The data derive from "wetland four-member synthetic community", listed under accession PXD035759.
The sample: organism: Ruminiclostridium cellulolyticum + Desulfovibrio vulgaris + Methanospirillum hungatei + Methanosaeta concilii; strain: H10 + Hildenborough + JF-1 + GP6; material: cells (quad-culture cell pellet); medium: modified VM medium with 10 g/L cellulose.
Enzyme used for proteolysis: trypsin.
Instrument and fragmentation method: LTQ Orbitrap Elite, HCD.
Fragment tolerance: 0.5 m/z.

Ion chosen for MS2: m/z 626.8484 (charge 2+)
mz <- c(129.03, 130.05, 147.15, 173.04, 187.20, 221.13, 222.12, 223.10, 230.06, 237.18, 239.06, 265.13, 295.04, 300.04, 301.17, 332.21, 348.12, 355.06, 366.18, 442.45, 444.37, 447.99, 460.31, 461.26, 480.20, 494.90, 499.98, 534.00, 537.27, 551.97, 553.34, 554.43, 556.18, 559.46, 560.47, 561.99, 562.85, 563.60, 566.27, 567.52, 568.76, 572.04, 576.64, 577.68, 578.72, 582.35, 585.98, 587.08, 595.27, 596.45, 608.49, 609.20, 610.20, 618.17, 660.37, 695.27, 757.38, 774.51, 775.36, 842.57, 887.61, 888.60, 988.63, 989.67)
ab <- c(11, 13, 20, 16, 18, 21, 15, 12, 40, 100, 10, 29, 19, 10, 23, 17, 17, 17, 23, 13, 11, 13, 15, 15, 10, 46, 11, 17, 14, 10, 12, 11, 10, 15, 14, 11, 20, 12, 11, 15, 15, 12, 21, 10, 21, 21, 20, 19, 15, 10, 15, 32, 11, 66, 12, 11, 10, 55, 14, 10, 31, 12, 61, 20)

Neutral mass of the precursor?
1251.682 Da [(m/z − 1.00728) × 2].

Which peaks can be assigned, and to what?
147.15 [y1], 332.21 [y3], 460.31 [y4], 559.46 [y5], 660.37 [y6], 774.51 [y7], 887.61 [y8], 444.37 [y8 2+], 988.63 [y9], 494.90 [y9 2+], 265.13 [b2], 366.18 [b3], 348.12 [b3-H2O], 461.26 [b4-H2O], 237.18 [a2], 618.17 [precursor-H2O 2+], 775.36 [y7 M+1], 888.60 [y8 M+1], 989.67 [y9 M+1]

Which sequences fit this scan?
* TYTINTVKGQK [99%]

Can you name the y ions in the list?
y1, y3, y4, y5, y6, y7, y8 and y9.

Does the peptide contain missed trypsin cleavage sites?
1, after K8.

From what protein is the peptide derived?
Uncharacterized protein (Ccel_1475, B8I203, Ruminiclostridium cellulolyticum), residues 219 to 229.